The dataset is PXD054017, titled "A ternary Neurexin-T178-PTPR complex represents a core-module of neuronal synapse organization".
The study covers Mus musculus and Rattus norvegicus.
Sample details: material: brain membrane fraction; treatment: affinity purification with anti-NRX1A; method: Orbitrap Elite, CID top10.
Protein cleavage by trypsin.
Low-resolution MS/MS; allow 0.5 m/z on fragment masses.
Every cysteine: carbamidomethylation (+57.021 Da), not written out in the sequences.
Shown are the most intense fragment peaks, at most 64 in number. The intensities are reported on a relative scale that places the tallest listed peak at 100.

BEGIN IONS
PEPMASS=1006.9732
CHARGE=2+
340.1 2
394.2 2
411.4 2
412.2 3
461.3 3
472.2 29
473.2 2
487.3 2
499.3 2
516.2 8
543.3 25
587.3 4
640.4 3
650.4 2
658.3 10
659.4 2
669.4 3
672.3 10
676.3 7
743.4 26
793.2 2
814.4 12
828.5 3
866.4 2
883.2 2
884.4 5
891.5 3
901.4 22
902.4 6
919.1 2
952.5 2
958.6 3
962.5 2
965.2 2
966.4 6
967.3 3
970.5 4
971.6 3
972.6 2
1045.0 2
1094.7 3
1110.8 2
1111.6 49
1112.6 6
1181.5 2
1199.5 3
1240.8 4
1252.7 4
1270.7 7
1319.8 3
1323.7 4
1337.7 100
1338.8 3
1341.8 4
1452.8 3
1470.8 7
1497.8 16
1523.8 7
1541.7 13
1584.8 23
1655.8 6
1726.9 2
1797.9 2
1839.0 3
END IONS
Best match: SQAAASCPEPLSAAEAPAER (confident, 99%)
Modifications: only the fixed ones
Mass error: +2.4 ppm
Intensity explained: 86%
Cleavages seen: 15 of 19
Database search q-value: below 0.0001
Observed mass: 2011.932 Da
Residues whose order the peaks leave open: S1-Q2, P10-L11, P17-E19
Peak annotations:
1337.7 y13
1111.6 y11
472.2 y4
743.4 y7
543.3 y5
1584.8 y15
901.4 y9
1497.8 y14
1541.7 b16
814.4 y8
672.3 y6
658.3 b7-H2O
516.2 b6
1470.8 b15
1270.7 b13
1523.8 b16-H2O
676.3 b7
1655.8 y16
902.4 b9
1112.6 b11
884.4 b9-H2O
1323.7 b14-H2O
1240.8 y12
1252.7 b13-H2O
1839.0 b19
828.5 y16^2+
1319.8 y13-H2O
412.2 b5-NH3
669.4 y13^2+
1199.5 b12
1338.8 y13 M+1
1181.5 b12-H2O
499.3 b6-NH3
473.2 y4 M+1
1726.9 y17
340.1 b4-H2O
1797.9 y18